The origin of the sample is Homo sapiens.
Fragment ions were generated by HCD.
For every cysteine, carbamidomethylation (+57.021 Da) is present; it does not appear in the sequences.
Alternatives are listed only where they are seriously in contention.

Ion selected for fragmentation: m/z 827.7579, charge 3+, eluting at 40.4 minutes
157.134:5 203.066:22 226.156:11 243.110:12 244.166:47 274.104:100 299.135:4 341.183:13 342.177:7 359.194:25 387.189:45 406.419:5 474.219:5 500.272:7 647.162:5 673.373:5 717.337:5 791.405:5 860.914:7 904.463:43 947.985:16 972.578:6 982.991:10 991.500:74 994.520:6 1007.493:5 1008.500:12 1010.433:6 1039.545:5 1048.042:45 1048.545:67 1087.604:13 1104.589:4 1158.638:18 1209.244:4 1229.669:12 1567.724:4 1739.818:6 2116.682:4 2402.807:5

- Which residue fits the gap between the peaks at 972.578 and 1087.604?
  Subtraction gives 115.026, which matches the residue mass of asparagine (N) with deamidation (115.027).

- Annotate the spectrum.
  203.066: b2; 226.156: y2-H2O; 244.166: y2; 274.104: b3; 359.194: a4; 387.189: b4; 500.272: b5; 904.463: y17++; 947.985: y18++; 972.578: y9; 982.991: y19-NH3++; 991.500: y19++; 1048.042: y20++; 1048.545: y20++ M+1; 1087.604: y10; 1104.589: y21++; 1158.638: y11; 1229.669: y12

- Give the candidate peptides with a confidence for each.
  SDAIISSPENTHAAN[Deamidated]SIVSQTIPK
Match confidence: high, 95%